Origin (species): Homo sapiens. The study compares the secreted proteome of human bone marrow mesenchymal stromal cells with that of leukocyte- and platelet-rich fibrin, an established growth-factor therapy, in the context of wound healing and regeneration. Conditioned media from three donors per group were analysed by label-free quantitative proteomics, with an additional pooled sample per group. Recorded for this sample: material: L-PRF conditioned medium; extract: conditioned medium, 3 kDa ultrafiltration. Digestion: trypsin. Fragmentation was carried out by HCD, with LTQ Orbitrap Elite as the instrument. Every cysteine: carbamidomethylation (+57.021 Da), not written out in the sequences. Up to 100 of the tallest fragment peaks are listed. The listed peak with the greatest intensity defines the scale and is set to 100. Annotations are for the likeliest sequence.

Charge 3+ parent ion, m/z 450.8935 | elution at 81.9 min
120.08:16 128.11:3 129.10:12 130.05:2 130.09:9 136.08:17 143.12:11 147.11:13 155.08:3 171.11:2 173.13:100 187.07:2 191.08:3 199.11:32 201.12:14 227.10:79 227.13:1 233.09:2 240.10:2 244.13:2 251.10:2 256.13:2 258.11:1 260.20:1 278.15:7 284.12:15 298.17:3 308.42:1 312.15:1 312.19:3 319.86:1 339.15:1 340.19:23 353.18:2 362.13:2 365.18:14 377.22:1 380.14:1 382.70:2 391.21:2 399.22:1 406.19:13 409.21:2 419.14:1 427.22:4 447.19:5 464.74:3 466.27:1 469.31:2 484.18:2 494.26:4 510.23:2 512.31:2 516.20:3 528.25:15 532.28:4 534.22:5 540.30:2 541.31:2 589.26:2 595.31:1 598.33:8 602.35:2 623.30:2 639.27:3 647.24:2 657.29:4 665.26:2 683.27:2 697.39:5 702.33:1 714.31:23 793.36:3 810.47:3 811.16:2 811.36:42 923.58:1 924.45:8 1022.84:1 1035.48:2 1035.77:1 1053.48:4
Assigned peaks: 147.11: y1, 278.15: y2, 365.18: y3, 528.25: y4, 657.29: y5, 714.31: y6, 811.36: y7, 406.19: y7 2+, 924.45: y8, 1053.48: y9, 201.12: b2, 298.17: b3, 427.22: b4, 540.30: b5, 129.10: y1-H2O, 130.09: y1-NH3, 510.23: y4-H2O, 639.27: y5-H2O, 793.36: y7-H2O, 1035.48: y9-H2O, 623.30: y11-H2O 2+, 409.21: b4-H2O, 173.13: a2, 399.22: a4, 512.31: a5, 155.08: int(PG), 187.07: int(GE), 199.11: int(PE-CO), 227.10: int(PE), 233.09: int(YS-H2O), 251.10: int(YS), 284.12: int(PGE), 340.19: int(LPE), 447.19: int(PGEY), 494.26: int(PELPG), 534.22: int(PGEYS), 665.26: int(PGEYSM), 136.08: Imm-Y
Top hit: SLPELPGEYSMK [0.99]
Modifications: none; Calculated monoisotopic mass: 1349.6537 Da; Backbone bonds with an ion: 10 of 11; From protein: Alpha-2-macroglobulin (A2M, P01023); Observed mass: 1349.659 Da; Cleavage: one end was not made by the enzyme; Order not shown by the fragments: S1-L2